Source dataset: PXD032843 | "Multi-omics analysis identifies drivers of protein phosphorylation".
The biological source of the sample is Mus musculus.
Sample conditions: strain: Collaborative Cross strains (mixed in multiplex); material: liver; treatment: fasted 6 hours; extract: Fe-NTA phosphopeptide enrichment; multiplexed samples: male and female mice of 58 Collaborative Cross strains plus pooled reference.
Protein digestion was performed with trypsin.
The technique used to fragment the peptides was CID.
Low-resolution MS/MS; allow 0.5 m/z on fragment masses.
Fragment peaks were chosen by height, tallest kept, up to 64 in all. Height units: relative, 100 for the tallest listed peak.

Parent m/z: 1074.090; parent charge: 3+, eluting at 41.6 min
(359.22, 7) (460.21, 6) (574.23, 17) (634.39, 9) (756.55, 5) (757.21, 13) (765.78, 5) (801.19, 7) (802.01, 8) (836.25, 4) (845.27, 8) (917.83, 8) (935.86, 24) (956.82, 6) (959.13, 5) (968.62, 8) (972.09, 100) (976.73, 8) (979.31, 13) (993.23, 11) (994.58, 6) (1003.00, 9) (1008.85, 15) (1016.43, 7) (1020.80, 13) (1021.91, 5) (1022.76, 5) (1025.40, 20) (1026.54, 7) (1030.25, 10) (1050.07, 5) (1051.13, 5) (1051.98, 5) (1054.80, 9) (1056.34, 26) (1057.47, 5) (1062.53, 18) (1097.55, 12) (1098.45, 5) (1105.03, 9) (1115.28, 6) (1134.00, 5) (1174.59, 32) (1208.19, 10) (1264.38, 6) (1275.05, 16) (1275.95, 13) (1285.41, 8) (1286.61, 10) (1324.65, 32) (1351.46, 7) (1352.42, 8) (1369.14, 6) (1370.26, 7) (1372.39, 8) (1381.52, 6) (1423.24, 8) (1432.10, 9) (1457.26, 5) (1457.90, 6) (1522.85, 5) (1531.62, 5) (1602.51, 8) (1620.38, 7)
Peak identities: none made
Putative IDs: unassigned
Measured neutral mass: 3219.248 Da